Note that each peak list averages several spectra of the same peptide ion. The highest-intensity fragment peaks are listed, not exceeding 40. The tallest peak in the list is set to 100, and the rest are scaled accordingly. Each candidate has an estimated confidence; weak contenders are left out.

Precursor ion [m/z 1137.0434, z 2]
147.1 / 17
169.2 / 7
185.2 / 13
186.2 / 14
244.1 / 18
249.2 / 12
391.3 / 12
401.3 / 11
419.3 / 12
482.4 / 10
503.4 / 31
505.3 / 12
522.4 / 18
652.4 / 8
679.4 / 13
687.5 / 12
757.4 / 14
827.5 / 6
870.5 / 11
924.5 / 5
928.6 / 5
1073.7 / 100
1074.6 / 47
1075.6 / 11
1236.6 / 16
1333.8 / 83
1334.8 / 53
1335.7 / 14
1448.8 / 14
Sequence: FTMGLFENPYPDSSLAGELGK
P(correct): 0.90
Modified residues: none; Intensity explained: 74%; Bond coverage: 7 of 20; Residues the ladder does not order: F1-T2, M3-N8, P11-S14, L15-A16, G17-G20
Ions assigned:
147.1 → y1
503.4 → y5
687.5 → y7
1073.7 → y11
1236.6 → y12
1333.8 → y13
249.2 → b2
186.2 → y2-H2O
757.4 → y8-NH3
419.3 → b4-H2O
679.4 → b6-H2O
522.4 → a5
1074.6 → y11 isotope
1334.8 → y13 isotope

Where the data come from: In terms of species, the sample is from Zea mays. Precursors were fragmented using HCD. Fragment m/z values are accurate only to about 0.5.